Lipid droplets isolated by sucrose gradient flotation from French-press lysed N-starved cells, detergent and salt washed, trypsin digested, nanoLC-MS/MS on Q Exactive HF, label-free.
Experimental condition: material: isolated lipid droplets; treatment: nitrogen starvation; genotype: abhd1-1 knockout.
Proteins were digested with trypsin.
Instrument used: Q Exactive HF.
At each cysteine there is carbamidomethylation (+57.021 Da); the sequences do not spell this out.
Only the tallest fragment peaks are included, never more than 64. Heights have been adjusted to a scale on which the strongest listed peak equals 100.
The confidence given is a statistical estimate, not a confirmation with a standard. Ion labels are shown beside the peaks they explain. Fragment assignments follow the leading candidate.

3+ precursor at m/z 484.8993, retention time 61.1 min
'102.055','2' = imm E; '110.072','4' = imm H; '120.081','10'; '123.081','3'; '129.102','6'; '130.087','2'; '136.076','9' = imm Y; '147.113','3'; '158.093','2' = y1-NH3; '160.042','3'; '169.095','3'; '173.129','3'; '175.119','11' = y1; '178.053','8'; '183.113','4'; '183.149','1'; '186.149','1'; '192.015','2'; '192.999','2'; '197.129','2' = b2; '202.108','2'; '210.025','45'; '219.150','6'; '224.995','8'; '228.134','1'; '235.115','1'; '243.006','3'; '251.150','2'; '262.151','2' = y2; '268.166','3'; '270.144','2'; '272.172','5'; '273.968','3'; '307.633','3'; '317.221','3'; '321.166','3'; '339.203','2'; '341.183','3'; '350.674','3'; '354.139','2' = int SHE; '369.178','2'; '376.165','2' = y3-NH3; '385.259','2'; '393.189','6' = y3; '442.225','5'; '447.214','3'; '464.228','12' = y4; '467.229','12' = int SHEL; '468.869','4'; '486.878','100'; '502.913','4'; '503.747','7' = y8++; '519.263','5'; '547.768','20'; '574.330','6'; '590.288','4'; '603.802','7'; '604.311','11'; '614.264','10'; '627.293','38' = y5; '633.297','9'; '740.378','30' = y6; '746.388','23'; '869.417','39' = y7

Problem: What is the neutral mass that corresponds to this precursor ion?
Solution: A neutral mass of 1451.676 Da follows from (m/z − 1.00728) × 3.

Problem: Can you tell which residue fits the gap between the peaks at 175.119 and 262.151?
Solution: The gap equals 87.032 and corresponds to serine (S), which has a residue mass of 87.032.

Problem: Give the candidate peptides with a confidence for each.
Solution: VPYSHELYAMSR (prob. 0.90)

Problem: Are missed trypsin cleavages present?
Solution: None.

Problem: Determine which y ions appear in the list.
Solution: y1, y2, y3, y4, y5, y6, y7 and y8.

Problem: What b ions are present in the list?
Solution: b2.